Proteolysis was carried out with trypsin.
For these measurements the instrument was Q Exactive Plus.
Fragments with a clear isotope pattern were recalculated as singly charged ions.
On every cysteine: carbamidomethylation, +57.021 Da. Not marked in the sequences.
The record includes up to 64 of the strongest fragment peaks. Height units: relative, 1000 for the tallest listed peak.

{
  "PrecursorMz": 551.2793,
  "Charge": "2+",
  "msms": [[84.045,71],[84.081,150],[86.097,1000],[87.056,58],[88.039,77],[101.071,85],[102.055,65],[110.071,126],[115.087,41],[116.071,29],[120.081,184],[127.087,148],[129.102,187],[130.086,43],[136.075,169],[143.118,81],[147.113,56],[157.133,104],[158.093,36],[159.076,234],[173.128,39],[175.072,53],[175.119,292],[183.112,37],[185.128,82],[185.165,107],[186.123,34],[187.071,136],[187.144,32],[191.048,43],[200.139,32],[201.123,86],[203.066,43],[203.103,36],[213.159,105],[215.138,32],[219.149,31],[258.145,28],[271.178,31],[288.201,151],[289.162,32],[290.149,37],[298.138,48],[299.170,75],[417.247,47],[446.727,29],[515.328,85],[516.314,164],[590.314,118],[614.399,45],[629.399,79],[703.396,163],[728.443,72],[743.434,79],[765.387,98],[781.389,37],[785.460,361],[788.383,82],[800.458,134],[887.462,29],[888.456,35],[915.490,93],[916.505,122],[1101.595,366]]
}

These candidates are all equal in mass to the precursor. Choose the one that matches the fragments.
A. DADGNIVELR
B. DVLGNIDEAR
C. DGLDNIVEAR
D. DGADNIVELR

(A)
Totals of matched b and y ions: 9 for A, 2 for B, 1 for C and 6 for D.

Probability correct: 99%
Annotation:
175.119 → y1
288.201 → y2
417.247 → y3
516.314 → y4
629.399 → y5
743.434 → y6
800.458 → y7
915.490 → y8
187.071 → b2
158.093 → y1-NH3
271.178 → y2-NH3
88.039 → a1
159.076 → a2
84.045 → imm(E-H2O)
86.097 → imm(L/I)
87.056 → imm(N)
102.055 → imm(E)